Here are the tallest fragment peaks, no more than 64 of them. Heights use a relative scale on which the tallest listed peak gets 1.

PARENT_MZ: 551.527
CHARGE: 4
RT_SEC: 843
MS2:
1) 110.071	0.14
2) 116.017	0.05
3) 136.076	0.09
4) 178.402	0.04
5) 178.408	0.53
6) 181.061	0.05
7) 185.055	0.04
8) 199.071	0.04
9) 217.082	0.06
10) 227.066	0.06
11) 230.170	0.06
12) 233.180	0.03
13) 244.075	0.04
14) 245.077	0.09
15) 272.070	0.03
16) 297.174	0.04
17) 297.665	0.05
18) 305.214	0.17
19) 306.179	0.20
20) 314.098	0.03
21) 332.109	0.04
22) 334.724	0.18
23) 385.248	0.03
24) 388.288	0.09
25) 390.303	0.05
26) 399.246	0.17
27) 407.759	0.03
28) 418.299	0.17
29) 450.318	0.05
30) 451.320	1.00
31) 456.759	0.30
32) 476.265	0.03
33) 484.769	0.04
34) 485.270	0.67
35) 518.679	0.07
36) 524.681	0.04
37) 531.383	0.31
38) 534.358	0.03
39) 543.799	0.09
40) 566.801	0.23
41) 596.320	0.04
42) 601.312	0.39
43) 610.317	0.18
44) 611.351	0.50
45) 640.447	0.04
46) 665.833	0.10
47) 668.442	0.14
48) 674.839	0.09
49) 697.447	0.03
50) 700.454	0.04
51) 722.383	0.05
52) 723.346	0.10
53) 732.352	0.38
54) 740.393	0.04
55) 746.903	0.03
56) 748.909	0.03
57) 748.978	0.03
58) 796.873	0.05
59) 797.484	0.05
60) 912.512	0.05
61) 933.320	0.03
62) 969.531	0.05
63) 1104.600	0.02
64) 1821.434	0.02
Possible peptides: {"[+304.2071]-IIHEDGYSEDEC[+57.0215]K[+304.2071]": 0.99}
PTMs: a TMTpro tag on the N-terminus, carbamidomethylation on C12 and a TMTpro tag on K13
Share of listed intensity explained: 79%
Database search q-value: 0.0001
From protein: Guanine nucleotide-binding protein G(i) subunit alpha-3 (GNAI3, P08754)
Protein's organism: Homo sapiens
Residues the ladder does not order: none
Annotation:
- y1, 451.320
- b6++, 485.270
- y2, 611.351
- b8-H2O++, 601.312
- b10++, 732.352
- b2, 531.383
- b5++, 456.759
- b7++, 566.801
- y2++, 306.179
- b8++, 610.317
- b3++, 334.724
- b1, 418.299
- b4++, 399.246
- intact tag, 305.214
- immonium H, 110.071
- b3, 668.442
- b10-H2O++, 723.346
- b9-H2O++, 665.833
- b9++, 674.839
- immonium Y, 136.076
- int ED, 245.077
- int SE, 217.082
- int ED-H2O, 227.066
- y2-NH3++, 297.665
- a1, 390.303
- b4, 797.484
- y3-H2O, 722.383
- b5, 912.512
- b11++, 796.873
- b6, 969.531
- int SED, 332.109
- y3, 740.393
- int SE-H2O, 199.071
- a3, 640.447
- b6-H2O++, 476.265
- int SED-H2O, 314.098

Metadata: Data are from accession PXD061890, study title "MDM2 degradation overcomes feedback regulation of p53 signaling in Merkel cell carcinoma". The specimen is from Homo sapiens. Enzyme: trypsin. Note that the data were acquired on Orbitrap Fusion Lumos with HCD fragmentation.